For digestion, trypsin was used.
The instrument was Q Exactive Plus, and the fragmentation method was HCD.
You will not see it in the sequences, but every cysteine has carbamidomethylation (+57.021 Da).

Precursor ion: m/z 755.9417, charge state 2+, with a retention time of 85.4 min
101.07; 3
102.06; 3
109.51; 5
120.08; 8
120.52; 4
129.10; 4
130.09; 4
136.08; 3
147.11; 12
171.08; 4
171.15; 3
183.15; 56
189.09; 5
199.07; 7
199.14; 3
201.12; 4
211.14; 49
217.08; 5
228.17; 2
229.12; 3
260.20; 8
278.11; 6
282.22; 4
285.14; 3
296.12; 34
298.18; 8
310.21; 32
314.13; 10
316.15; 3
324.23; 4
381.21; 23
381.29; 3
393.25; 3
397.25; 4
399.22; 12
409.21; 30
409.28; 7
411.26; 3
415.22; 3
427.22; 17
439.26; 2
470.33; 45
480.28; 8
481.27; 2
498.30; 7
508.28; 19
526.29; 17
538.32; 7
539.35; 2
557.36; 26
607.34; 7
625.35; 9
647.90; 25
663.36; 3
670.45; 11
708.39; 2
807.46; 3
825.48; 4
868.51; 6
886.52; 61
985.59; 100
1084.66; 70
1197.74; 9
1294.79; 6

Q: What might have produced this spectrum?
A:
* ESPIVVESISPLIK (very strong)

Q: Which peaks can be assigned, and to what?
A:
y9	985.59
y10	1084.66
y8	886.52
internal-PI-CO	183.15
internal-PI	211.14
y4	470.33
b3-H2O	296.12
internal-PIV	310.21
b4-H2O	409.21
y5	557.36
y12^2	647.90
b5-H2O	508.28
b5	526.29
b4	427.22
a4	399.22
y1	147.11
y6	670.45
b3	314.13
b6	625.35
y11	1197.74
internal-SPI	298.18
y2	260.20
internal-PIVV	409.28
b2-H2O	199.07
b6-H2O	607.34
internal-PIVVE	538.32
y12	1294.79
y8-H2O	868.51
b2	217.08
a2	189.09
internal-PLI	324.23
y1-H2O	129.10
y1-NH3	130.09
internal-SI	201.12
internal-ISPL	411.26
internal-VV	199.14
internal-VES	316.15
a1	102.06
internal-VV-CO	171.15
internal-VE	229.12
internal-VVES	415.22
y5-H2O	539.35

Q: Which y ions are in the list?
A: y1, y2, y4, y5, y6, y8, y9, y10, y11 and y12.

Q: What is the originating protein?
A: C2 domain-containing protein (AXG93_1921s1210, A0A176WMR2), residues 830 to 843 (other genes whose proteins hold it: 1).